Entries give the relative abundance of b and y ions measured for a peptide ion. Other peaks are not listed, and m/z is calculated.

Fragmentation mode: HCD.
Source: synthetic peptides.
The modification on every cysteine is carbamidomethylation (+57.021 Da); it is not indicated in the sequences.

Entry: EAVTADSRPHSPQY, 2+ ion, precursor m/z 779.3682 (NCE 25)
- 201.087, 2827 = b2
- 300.155, 1740 = b3
- 310.140, 435 = y2
- 401.203, 870 = b4
- 407.193, 10000 = y3
- 472.240, 435 = b5
- 486.238, 435 = y8++
- 494.225, 3044 = y4
- 576.276, 652 = b11++
- 579.270, 435 = y10++
- 587.267, 870 = b6
- 624.802, 652 = b12++
- 629.794, 3914 = y11++
- 679.328, 3044 = y12++
- 688.831, 6958 = b13++
- 714.847, 1087 = y13++
- 728.336, 2610 = y6
- 830.400, 2827 = b8
- 884.437, 652 = y7
- 927.453, 217 = b9
- 971.469, 2827 = y8
- 1064.512, 3044 = b10
- 1086.496, 2827 = y9
- 1151.544, 6738 = b11
- 1157.533, 2610 = y10
- 1258.581, 3479 = y11

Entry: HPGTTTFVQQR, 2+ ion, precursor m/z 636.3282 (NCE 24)
- 175.119, 100 = y1
- 235.119, 5698 = b2
- 292.140, 100 = b3
- 431.236, 200 = y3
- 530.305, 200 = y4
- 567.799, 10000 = y10++
- 677.373, 300 = y5
- 778.421, 200 = y6
- 879.468, 300 = y7
- 980.516, 400 = y8
- 1037.537, 5298 = y9
- 1134.590, 1400 = y10

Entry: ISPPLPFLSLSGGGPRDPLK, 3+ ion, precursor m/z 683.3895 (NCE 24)
- 201.123, 3749 = b2
- 357.250, 7498 = y3
- 770.928, 5000 = y15++
- 875.996, 7498 = y17++
- 924.523, 10000 = y18++
- 968.039, 1250 = y19++

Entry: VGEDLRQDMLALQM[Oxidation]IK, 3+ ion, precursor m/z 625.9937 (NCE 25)
- 147.113, 500 = y1
- 157.097, 1200 = b2
- 260.197, 200 = y2
- 286.140, 300 = b3
- 324.691, 700 = y5++
- 360.210, 1000 = y6++
- 401.167, 200 = b4
- 407.232, 500 = y3
- 416.752, 1000 = y7++
- 457.222, 2400 = b8++
- 522.743, 3201 = b9++
- 535.291, 2700 = y4
- 579.285, 2300 = b10++
- 614.803, 1600 = b11++
- 648.375, 4600 = y5
- 671.345, 500 = b12++
- 681.865, 600 = y11++
- 719.412, 8198 = y6
- 735.375, 200 = b13++
- 738.407, 1400 = y12++
- 795.921, 2100 = y13++
- 808.892, 200 = b14++
- 832.496, 2900 = y7
- 860.442, 3701 = y14++
- 865.434, 200 = b15++
- 888.953, 10000 = y15++
- 913.437, 1200 = b8
- 963.537, 700 = y8
- 1044.478, 3301 = b9
- 1157.562, 700 = b10
- 1228.599, 800 = b11

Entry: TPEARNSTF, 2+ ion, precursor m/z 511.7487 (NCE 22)
- 166.086, 1899 = y1
- 199.108, 1500 = b2
- 267.134, 900 = y2
- 328.150, 700 = b3
- 378.685, 600 = b7++
- 399.187, 300 = b4
- 412.698, 600 = y7++
- 429.209, 3899 = b8++
- 461.225, 10000 = y8++
- 468.209, 100 = y4
- 555.289, 300 = b5
- 624.310, 500 = y5
- 669.331, 300 = b6
- 695.347, 1300 = y6
- 756.363, 800 = b7
- 824.390, 2800 = y7
- 857.411, 1801 = b8
- 921.442, 600 = y8

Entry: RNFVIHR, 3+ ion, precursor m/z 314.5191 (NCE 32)
- 156.593, 800 = y2++
- 175.119, 8501 = y1
- 271.151, 10000 = b2
- 312.178, 6099 = y2
- 418.220, 8101 = b3
- 425.262, 6099 = y3
- 517.288, 1600 = b4
- 524.330, 500 = y4

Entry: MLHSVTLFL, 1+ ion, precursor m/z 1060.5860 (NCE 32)
- 382.191, 10000 = b3
- 469.223, 6001 = b4
- 568.291, 3201 = b5
- 669.339, 4800 = b6
- 782.423, 2200 = b7
- 816.461, 1100 = y7
- 929.491, 1400 = b8

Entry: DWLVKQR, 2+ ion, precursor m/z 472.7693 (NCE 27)
- 175.119, 1000 = y1
- 302.114, 8398 = b2
- 303.178, 1300 = y2
- 322.216, 3501 = y5++
- 415.198, 2900 = b3
- 415.256, 5498 = y6++
- 431.272, 5400 = y3
- 514.266, 400 = b4
- 530.341, 9199 = y4
- 643.425, 10000 = y5
- 770.420, 200 = b6

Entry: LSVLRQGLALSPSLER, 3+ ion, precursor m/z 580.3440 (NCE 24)
- 175.119, 300 = y1
- 201.123, 1899 = b2
- 300.192, 200 = b3
- 301.169, 3999 = y5++
- 344.685, 2000 = y6++
- 377.732, 300 = b7++
- 401.227, 300 = y7++
- 417.246, 200 = y3
- 434.274, 800 = b8++
- 469.793, 2700 = b9++
- 504.278, 800 = y4
- 526.335, 1600 = b10++
- 569.377, 200 = b5
- 569.851, 2000 = b11++
- 601.330, 10000 = y5
- 663.878, 600 = y12++
- 688.362, 6099 = y6
- 697.436, 100 = b6
- 720.420, 1801 = y13++
- 754.457, 700 = b7
- 769.954, 2800 = y14++
- 801.446, 1899 = y7
- 813.470, 2100 = y15++
- 867.541, 1000 = b8
- 872.484, 1400 = y8
- 938.578, 3301 = b9
- 1051.662, 900 = b10
- 1138.694, 900 = b11

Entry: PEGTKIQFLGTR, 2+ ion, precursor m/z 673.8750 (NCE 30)
- 175.119, 2800 = y1
- 227.103, 5000 = b2
- 284.124, 2600 = b3
- 333.188, 4299 = y3
- 385.172, 3000 = b4
- 446.272, 1100 = y4
- 481.793, 1000 = y8++
- 513.267, 3101 = b5
- 560.827, 6201 = y10++
- 593.341, 3301 = y5
- 625.349, 6201 = y11++
- 626.351, 1899 = b6
- 721.399, 7700 = y6
- 834.483, 10000 = y7
- 962.578, 4700 = y8
- 1120.647, 8101 = y10
- 1249.690, 1100 = y11

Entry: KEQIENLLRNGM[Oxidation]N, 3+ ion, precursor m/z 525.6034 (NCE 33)
- 133.061, 10000 = y1
- 258.145, 800 = b2
- 280.096, 700 = y2
- 314.669, 400 = b5++
- 337.118, 200 = y3
- 360.677, 200 = y6++
- 371.690, 500 = b6++
- 386.203, 1801 = b3
- 428.232, 500 = b7++
- 451.161, 200 = y4
- 499.287, 3000 = b4
- 562.825, 1700 = b9++
- 607.262, 3000 = y5
- 619.846, 800 = b10++
- 628.330, 1899 = b5
- 648.357, 3000 = b11++
- 720.346, 3101 = y6
- 721.875, 1700 = b12++
- 742.373, 3701 = b6
- 833.430, 400 = y7
- 855.457, 1300 = b7
- 947.473, 300 = y8

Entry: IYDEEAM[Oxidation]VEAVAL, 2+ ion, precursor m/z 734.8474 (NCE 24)
- 132.102, 3501 = y1
- 203.139, 9702 = y2
- 277.155, 700 = b2
- 302.207, 700 = y3
- 373.245, 300 = y4
- 392.182, 500 = b3
- 502.287, 400 = y5
- 521.224, 400 = b4
- 650.267, 1000 = b5
- 721.304, 1000 = b6
- 868.339, 2500 = b7
- 967.408, 2600 = b8
- 1096.450, 3401 = b9
- 1167.487, 10000 = b10
- 1266.556, 3201 = b11
- 1337.593, 800 = b12